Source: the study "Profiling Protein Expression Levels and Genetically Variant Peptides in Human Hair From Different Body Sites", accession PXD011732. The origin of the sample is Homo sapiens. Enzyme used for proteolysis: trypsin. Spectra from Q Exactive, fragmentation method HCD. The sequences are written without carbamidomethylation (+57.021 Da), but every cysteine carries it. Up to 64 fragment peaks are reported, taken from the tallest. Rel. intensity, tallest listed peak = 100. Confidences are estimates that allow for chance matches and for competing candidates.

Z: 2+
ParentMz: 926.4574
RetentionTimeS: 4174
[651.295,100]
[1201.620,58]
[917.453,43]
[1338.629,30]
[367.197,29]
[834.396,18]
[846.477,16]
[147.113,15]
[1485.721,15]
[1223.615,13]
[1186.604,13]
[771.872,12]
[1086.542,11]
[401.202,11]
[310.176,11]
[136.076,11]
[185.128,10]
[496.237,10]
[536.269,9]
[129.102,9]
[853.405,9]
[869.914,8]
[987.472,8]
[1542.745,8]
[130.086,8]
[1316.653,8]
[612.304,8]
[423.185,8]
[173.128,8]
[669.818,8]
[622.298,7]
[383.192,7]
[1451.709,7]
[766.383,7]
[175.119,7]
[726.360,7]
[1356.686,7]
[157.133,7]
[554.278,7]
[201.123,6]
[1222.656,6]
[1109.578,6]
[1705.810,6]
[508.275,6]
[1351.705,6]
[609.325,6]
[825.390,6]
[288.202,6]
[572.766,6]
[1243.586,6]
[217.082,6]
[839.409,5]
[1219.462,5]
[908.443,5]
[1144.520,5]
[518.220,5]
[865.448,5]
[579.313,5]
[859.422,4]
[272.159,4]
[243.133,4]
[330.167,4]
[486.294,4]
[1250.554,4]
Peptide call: LASELDHVQEVLEGYK and a sodium ion in place of a proton (+21.982 Da), position not fixed by the fragments [good, 90%]
Fragment ions: 129.102 (y1-H2O); 130.086 (y1-NH3); 136.076 (Imm-Y); 147.113 (y1); 157.133 (a2); 185.128 (b2); 217.082 (internal-SE); 243.133 (internal-EL); 272.159 (b3); 310.176 (y2); 330.167 (internal-SEL); 367.197 (y3); 383.192 (b4-H2O); 401.202 (b4); 496.237 (y4); 572.766 (b10^2+); 609.325 (y5); 612.304 (y10^2+); 622.298 (b11^2+); 669.818 (y11^2+); 726.360 (y12^2+); 771.872 (b14^2+); 825.390 (y14-H2O^2+); 834.396 (y14^2+); 853.405 (b15^2+); 859.422 (y7); 865.448 (b8); 869.914 (y15^2+); 917.453 (prec-H2O^2+); 987.472 (y8); 1086.542 (y9); 1144.520 (b10); 1223.615 (y10); 1243.586 (b11); 1338.629 (y11); 1356.686 (b12); 1451.709 (y12); 1485.721 (b13); 1542.745 (b14); 1705.810 (b15)